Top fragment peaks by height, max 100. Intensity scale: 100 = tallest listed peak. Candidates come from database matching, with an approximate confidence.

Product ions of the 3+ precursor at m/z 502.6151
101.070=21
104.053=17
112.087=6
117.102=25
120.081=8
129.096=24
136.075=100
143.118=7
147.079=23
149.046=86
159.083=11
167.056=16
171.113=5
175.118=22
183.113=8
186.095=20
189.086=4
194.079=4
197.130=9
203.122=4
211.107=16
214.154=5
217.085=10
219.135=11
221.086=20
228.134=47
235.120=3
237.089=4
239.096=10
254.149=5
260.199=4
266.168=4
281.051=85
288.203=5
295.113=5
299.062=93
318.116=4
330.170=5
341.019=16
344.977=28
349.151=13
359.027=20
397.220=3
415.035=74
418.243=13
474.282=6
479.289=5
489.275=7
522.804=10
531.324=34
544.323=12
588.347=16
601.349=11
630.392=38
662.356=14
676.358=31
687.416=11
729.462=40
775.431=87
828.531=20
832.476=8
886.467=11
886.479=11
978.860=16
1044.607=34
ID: YGQISEVVVIKDR
Match probability: 99%
Not ruled out: none in contention
Mods: none; Monoisotopic mass: 1504.8249 Da; Error: -1.0 ppm; Matched intensity: 27%; Residues the ladder does not order: Y1-Q3, K11-D12
Peak identities: 101.070 (imm(Q)), 112.087 (imm(R-17)), 136.075 (imm(Y)), 175.118 (y(1)), 266.168 (y(4)^2), 349.151 (b(3)), 418.243 (y(3)), 479.289 (y(8)^2), 522.804 (y(9)^2), 531.324 (y(4)), 630.392 (y(5)), 729.462 (y(6)), 828.531 (y(7)), 1044.607 (y(9))

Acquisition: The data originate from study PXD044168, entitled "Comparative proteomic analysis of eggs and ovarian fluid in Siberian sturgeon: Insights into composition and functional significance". Sample: Acipenser baerii. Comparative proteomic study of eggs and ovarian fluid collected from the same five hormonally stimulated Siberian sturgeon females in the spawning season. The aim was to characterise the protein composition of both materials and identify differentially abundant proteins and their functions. The digest was prepared with trypsin. Tandem mass spectra were obtained on Orbitrap Exploris 480.